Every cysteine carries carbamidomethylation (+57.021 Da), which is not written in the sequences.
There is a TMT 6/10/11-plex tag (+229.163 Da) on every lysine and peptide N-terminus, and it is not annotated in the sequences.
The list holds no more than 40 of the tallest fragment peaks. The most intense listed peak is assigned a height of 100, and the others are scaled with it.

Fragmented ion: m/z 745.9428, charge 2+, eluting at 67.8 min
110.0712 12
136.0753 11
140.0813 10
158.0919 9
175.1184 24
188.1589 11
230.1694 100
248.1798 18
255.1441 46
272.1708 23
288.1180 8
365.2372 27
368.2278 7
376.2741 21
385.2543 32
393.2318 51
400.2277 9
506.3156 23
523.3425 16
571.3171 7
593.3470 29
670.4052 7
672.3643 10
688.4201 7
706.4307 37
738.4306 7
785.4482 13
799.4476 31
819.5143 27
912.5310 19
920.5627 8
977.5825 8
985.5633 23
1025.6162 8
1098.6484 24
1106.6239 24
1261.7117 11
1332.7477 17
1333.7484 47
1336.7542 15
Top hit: YLSLLTGELPR
Certainty: 0.99
Modifications: only the fixed ones
Chemical formula: C66[13C]4H116N15[15N]O19
Theoretical neutral mass: 1489.8707 Da
Matched intensity: 69%
Precursor neutral mass: 1489.871 Da
Matched peaks:
  175.12 y1
  272.17 y2
  385.25 y3
  571.32 y5
  672.36 y6
  785.45 y7
  985.56 y9
  1098.65 y10
  393.23 b1
  506.32 b2
  593.35 b3
  706.43 b4
  819.51 b5
  920.56 b6
  977.58 b7
  1106.62 b8
  158.09 y1-NH3
  255.14 y2-NH3
  368.23 y3-NH3
  688.42 b4-H2O
  365.24 a1
  288.12 int(TGE)
  136.08 Y immonium
  230.17 cleaved tag
Probable co-eluting peptide: VLNNEIILVTCGSAFK [z=3] - y1 376.27, y2 523.34, b4 670.41, y5 738.43, b5 799.45, b6 912.53, b7 1025.62

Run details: Digest: trypsin.